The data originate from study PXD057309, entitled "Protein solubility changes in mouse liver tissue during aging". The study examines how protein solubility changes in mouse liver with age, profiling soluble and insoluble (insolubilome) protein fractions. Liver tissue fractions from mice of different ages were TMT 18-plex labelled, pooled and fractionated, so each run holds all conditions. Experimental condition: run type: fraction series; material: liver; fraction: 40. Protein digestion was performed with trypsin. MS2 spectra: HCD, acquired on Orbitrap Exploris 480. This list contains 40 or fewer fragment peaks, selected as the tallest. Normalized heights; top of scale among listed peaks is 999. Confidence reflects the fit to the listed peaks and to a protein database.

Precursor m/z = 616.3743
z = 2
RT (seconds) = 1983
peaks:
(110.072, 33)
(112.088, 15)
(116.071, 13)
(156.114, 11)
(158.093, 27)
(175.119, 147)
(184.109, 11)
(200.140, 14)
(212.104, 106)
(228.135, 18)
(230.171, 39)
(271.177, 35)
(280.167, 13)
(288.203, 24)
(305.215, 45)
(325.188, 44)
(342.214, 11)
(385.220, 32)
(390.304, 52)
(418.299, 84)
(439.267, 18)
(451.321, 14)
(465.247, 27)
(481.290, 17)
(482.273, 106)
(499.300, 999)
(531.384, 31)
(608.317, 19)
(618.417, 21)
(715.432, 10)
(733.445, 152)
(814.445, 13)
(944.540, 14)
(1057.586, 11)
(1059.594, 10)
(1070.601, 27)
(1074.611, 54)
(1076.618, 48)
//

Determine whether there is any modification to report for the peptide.
Yes, list a TMTpro tag on the N-terminus.

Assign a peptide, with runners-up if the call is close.
[+304.2071]-ILSDPNIR
Match confidence: 0.99

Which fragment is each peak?
immonium R-NH3 at 112.088; y1-NH3 at 158.093; y1 at 175.119; int PN-CO at 184.109; int NI-CO at 200.140; int PN at 212.104; int NI at 228.135; y2-NH3 at 271.177; y2 at 288.203; intact tag at 305.215; int PNI at 325.188; y3-NH3 at 385.220; a1 at 390.304; b1 at 418.299; y4-H2O at 481.290; y4-NH3 at 482.273; y4 at 499.300; b2 at 531.384; b3 at 618.417; b4-H2O at 715.432; b4 at 733.445; y7 at 814.445; b6 at 944.540

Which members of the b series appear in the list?
b1, b2, b3, b4 and b6.

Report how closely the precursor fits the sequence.
Referenced to the computed m/z of 616.3701, the error is +6.8 ppm.

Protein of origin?
E3 ubiquitin-protein ligase RNF213 (Rnf213, E9Q555), residues 4355 to 4362 (other genes whose proteins hold it: 1).